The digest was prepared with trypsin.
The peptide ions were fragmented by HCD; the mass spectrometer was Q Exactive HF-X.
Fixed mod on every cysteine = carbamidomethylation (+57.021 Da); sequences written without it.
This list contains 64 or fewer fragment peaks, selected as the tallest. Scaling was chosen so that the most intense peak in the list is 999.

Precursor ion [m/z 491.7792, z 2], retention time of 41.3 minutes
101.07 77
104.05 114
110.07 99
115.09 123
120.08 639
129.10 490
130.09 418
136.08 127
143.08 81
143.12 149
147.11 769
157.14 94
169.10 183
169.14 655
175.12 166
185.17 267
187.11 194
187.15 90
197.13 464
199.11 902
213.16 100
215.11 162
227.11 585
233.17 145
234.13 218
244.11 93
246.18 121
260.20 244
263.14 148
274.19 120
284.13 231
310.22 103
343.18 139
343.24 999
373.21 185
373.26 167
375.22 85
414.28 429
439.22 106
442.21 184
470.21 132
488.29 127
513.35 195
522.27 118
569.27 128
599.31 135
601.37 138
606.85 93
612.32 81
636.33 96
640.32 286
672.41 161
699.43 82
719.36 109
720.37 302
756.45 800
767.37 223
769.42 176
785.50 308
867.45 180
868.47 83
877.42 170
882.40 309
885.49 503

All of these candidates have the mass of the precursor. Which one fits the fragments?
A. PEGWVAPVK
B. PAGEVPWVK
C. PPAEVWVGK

A.

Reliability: very strong, 99%
Interpreted peaks: 147.11 y1, 246.18 y2, 343.24 y3, 414.28 y4, 513.35 y5, 699.43 y6, 756.45 y7, 885.49 y8, 227.11 b2, 284.13 b3, 470.21 b4, 640.32 b6, 129.10 y1-18, 130.09 y1-17, 868.47 y8-17, 719.36 b7-18, 199.11 a2, 442.21 a4, 612.32 a6, 169.10 internal AP, 169.14 internal PV-28, 197.13 internal PV, 244.11 internal GW, 343.18 internal GWV